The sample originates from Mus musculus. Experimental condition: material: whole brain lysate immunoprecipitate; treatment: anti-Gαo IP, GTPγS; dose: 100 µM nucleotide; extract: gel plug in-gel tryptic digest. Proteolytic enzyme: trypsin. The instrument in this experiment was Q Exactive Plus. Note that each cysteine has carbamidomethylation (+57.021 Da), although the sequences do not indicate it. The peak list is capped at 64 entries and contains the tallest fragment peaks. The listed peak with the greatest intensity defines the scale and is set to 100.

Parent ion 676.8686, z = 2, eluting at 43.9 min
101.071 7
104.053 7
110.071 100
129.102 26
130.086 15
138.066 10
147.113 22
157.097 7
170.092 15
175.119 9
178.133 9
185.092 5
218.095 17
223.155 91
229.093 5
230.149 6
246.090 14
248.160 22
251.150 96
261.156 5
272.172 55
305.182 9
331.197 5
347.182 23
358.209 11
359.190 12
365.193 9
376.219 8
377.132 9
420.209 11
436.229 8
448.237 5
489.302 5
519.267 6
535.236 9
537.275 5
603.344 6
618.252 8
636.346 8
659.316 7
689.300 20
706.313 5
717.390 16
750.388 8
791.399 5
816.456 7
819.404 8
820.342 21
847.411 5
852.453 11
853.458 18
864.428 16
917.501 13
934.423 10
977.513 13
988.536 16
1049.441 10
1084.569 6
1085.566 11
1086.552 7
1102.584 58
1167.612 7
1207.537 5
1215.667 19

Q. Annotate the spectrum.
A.
mz,ion
101.071,Imm-Q
110.071,Imm-H
129.102,y1-H2O
130.086,y1-NH3
147.113,y1
223.155,a2
229.093,int. NN
230.149,y2-H2O
248.160,y2
251.150,b2
347.182,b3-H2O
358.209,y3-H2O
359.190,y3-NH3
365.193,b3
376.219,y3
436.229,b4
489.302,y4
519.267,b5-H2O
537.275,b5
603.344,y5
636.346,b6
717.390,y6
750.388,b7
816.456,y7
847.411,b8-NH3
864.428,b8
917.501,y8
977.513,b9
988.536,y9
1084.569,y10-H2O
1085.566,y10-NH3
1102.584,y10
1215.667,y11

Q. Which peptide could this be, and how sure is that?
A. HLNATVNNLQTK (confidence 0.99)

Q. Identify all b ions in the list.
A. b2, b3, b4, b5, b6, b7, b8 and b9.

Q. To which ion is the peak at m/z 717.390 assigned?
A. The peak at m/z 717.390 is y6: the last 6 residues (NNLQTK), charge 1+.

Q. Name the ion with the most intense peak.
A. What appears at m/z 110.071 is Imm-H, namely the immonium ion of histidine.

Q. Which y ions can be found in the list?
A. y1, y2, y3, y4, y5, y6, y7, y8, y9, y10 and y11.